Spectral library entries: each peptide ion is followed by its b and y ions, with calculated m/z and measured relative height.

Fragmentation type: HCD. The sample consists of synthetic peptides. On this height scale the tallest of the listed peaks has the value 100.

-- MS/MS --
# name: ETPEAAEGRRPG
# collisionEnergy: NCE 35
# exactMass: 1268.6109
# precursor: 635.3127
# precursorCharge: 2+
                   M/Z  RelativeIntensity (%)                  label
               173.092                      9                    y2+
               231.098                      8                    b2+
               328.150                      2                    b3+
               329.193                     10                    y3+
               371.701                      2                   y7++
               407.220                     47                   y8++
               457.193                      1                    b4+
               471.741                      1                   y9++
               485.294                      1                    y4+
               520.268                    100                  y10++
               528.230                      1                    b5+
               542.316                     15                    y5+
               549.270                     17                  b10++
               570.791                     42                  y11++
               597.797                      3                  b11++
               599.267                      2                    b6+
               671.358                      3                    y6+
               742.395                      5                    y7+
               813.433                      8                    y8+
               941.432                      2                    b9+
               942.475                      4                    y9+
              1039.528                     14                   y10+

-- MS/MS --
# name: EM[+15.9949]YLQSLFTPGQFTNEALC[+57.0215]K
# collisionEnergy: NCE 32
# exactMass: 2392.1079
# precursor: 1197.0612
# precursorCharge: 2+
                   M/Z  RelativeIntensity (%)                  label
               277.085                     28                    b2+
               307.143                     14                    y2+
               420.228                      8                    y3+
               440.149                     25                    b3+
               491.265                      8                    y4+
               553.233                     11                    b4+
               620.307                      7                    y5+
               681.291                      6                    b5+
               734.350                     12                    y6+
               768.323                      6                    b6+
               835.398                     16                    y7+
               881.407                      4                    b7+
               982.466                     16                    y8+
              1028.476                      4                    b8+
              1167.546                      7                   y10+
              1264.599                    100                   y11+
              1365.647                     33                   y12+
              1512.715                     27                   y13+
              1625.799                      4                   y14+
              1712.831                      9                   y15+

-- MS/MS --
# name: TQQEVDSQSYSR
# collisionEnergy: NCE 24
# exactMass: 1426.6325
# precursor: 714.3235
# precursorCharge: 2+
                   M/Z  RelativeIntensity (%)                  label
               175.119                      3                    y1+
               230.114                     70                    b2+
               262.151                     10                    y2+
               358.172                     20                    b3+
               425.214                      7                    y3+
               471.220                      1                   y8++
               487.215                     24                    b4+
               512.246                     17                    y4+
               586.283                     12                    b5+
               599.770                     26                  y10++
               640.305                      9                    y5+
               663.800                      5                  y11++
               701.310                      6                    b6+
               727.337                     28                    y6+
               788.342                      2                    b7+
               842.364                     68                    y7+
               916.401                      3                    b8+
               941.432                     48                    y8+
              1003.433                      2                    b9+
              1070.475                     59                    y9+
              1166.496                      1                   b10+
              1198.533                    100                   y10+

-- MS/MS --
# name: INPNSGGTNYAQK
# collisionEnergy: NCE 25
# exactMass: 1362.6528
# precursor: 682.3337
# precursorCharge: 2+
                   M/Z  RelativeIntensity (%)                  label
               147.113                      1                    y1+
               228.134                      9                    b2+
               275.171                      1                    y2+
               346.208                      1                    y3+
               439.230                      1                    b4+
               509.272                      1                    y4+
               520.244                      1                  y10++
               526.262                      1                    b5+
               568.770                    100                  y11++
               583.283                      1                    b6+
               623.315                      1                    y5+
               625.792                      8                  y12++
               724.362                      1                    y6+
               781.384                      2                    y7+
               838.405                      5                    y8+
               925.437                      7                    y9+
              1039.480                      3                   y10+
              1136.533                     18                   y11+

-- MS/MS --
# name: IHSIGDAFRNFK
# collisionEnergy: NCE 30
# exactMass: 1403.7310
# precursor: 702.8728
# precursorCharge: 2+
                   M/Z  RelativeIntensity (%)                  label
               147.113                     13                    y1+
               251.150                     99                    b2+
               338.182                     23                    b3+
               577.801                     11                  y10++
               623.315                      3                    b6+
               629.820                      5                  b11++
               646.331                     68                  y11++
               694.352                     54                    b7+
               782.431                     17                    y6+
               897.458                      5                    y7+
               954.479                     30                    y8+
              1067.563                     30                    y9+
              1154.595                    100                   y10+

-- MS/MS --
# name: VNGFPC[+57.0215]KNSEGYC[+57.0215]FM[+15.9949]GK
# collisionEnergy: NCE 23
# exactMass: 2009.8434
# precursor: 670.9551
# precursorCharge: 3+
                   M/Z  RelativeIntensity (%)                  label
               136.074                      1             immonium Y
               147.113                      1                    y1+
               204.134                      1                    y2+
               214.119                      6                    b2+
               271.140                      5                    b3+
               329.638                      1                   y5++
               351.170                      1                    y3+
               411.170                      3                   y6++
               418.208                      6                    b4+
               439.680                      3                   y7++
               498.238                      4                    y4+
               502.735                      1                   b9++
               547.718                      1                   y9++
               567.256                      2                  b10++
               595.767                      1                  b11++
               658.269                     10                    y5+
               668.787                      2                  y11++
               748.802                      4                  y12++
               797.328                    100                  y13++
               821.332                      3                    y6+
               870.863                      8                  y14++
               878.354                     20                    y7+
               899.373                     26                  y15++
               956.395                      6                  y16++
              1007.396                      3                    y8+
              1094.428                      2                    y9+
              1208.471                      1                   y10+

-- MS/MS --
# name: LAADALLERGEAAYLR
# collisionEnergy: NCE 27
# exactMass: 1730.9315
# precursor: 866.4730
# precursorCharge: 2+
                   M/Z  RelativeIntensity (%)                  label
               175.119                     16                    y1+
               185.128                      2                    b2+
               256.166                      1                    b3+
               288.203                      2                    y2+
               371.193                      3                    b4+
               442.230                      3                    b5+
               451.266                      2                    y3+
               468.257                     10                   y8++
               522.303                      2                    y4+
               555.314                      3                    b6+
               593.341                     12                    y5+
               605.825                      4                  b12++
               641.344                      2                  b13++
               645.862                      2                  y11++
               668.398                      1                    b7+
               681.380                    100                  y12++
               722.875                      1                  b14++
               738.894                      3                  y13++
               774.412                      2                  y14++
               779.405                      9                    y7+
               779.417                      9                  b15++
               797.440                      1                    b8+
               935.506                      4                    y8+
               953.541                      3                    b9+
              1139.605                      8                   b11+
              1210.643                      5                   b12+
              1281.680                      3                   b13+
              1444.743                      3                   b14+
              1557.827                      7                   b15+

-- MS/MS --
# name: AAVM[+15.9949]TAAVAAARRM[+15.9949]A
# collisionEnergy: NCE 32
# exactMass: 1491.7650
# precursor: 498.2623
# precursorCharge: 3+
                   M/Z  RelativeIntensity (%)                  label
               143.081                     24                    b2+
               242.150                     16                    b3+
               381.706                      2                   y7++
               389.185                      3                    b4+
               393.191                      1                    y3+
               431.240                      4                   y8++
               466.758                     16                   y9++
               502.277                     30                  y10++
               552.801                    100                  y11++
               626.318                     92                  y12++
               675.853                     27                  y13++
               711.371                      6                  y14++